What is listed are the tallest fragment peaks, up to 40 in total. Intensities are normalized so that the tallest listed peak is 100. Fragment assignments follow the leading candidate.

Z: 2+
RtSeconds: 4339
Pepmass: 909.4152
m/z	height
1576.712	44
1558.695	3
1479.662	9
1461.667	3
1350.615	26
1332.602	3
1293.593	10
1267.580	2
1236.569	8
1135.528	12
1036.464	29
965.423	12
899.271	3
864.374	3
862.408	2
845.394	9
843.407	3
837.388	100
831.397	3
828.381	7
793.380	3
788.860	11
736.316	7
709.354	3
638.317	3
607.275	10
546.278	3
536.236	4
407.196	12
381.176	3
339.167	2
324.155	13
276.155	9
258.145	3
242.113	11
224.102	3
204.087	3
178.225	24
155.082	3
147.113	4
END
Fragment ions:
147.113	y1 +K
276.155	y2 +E
407.196	y3 +M
536.236	y4 +E
607.275	y5 +A
736.316	y6 +E
864.374	y7 +Q
965.423	y8 +T
1036.464	y9 +A
1135.528	y10 +V
1236.569	y11 +T
1293.593	y12 +G
1350.615	y13 +G
1479.662	y14 +E
1576.712	y15 +P
788.860	y15^2
837.388	y16^2 +P
242.113	b3 +SGP
339.167	b4 +P
258.145	y2-18
1332.602	y13-18
1558.695	y15-18
828.381	y16-18^2
224.102	b3-18
155.082	int GP
324.155	int PPE
381.176	int GPPE
Possible identities:
1. SGPPEGGTVATQEAEMEK (99%)
Elemental formula: C74H120N20O31S | Calculated mass: 1816.8149 Da | Precursor mass error: +0.5 ppm | Share of listed intensity explained: 85% | Bonds covered: 16 of 17 | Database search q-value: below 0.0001 | Observed mass: 1816.816 Da | Order not fixed by the main ion series: S1-G2

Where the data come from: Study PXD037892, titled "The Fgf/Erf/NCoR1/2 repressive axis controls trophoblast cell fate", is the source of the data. Species sampled: Mus musculus. Experimental condition: strain: TSGFP trophoblast stem cell line; material: trophoblast stem cells; genotype: Tbl1x-3xFlag overexpression; treatment: PD0325901; dose: 3 µM; extract: anti-FLAG co-immunoprecipitation of nuclear extract, on-bead digest; method: Orbitrap Fusion Lumos. Proteolysis was carried out with trypsin. Note that fragmentation was by HCD.